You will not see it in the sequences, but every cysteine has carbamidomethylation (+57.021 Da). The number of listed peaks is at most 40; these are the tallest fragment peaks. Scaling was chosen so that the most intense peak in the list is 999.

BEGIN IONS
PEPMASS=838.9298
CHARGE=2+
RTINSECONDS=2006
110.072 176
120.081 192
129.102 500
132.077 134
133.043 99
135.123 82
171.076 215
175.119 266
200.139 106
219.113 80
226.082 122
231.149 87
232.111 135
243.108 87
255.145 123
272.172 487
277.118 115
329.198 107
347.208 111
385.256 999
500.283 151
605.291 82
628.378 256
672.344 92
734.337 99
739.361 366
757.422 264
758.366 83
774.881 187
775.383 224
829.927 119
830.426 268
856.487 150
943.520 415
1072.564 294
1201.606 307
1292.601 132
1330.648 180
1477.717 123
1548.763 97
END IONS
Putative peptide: KAFEEESVEKDIPR
Confidence: 0.99
Competing matches: none found
Modifications: none
Formula: C73H117N19O26
Calculated mass: 1675.8417 Da
Explained intensity: 74%
Backbone bonds with an ion: 13 of 13
Taxon: Mus musculus
Observed mass: 1675.845 Da
Assignments:
mz,ion
120.081,immonium F
175.119,y1
200.139,b2
219.113,internal AF
255.145,y2-NH3
272.172,y2
277.118,internal FE
329.198,b3-H2O
347.208,b3
385.256,y3
500.283,y4
605.291,b5
628.378,y5
734.337,b6
739.361,y12²⁺
757.422,y6
774.881,y13²⁺
775.383,y13²⁺ 13C
829.927,precursor-H2O²⁺
856.487,y7
943.520,y8
1072.564,y9
1201.606,y10
1292.601,b11
1330.648,y11
1477.717,y12
1548.763,y13

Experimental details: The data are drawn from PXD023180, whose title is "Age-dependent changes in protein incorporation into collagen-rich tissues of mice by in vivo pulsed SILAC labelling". Species of origin: Mus musculus. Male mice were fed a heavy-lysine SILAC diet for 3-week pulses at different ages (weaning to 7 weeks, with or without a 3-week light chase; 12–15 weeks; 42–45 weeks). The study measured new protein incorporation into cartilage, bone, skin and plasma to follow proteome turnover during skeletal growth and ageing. Recorded for this sample: treatment: pulsed SILAC heavy lysine diet. Protease for the digest: trypsin. The method of fragmentation was HCD.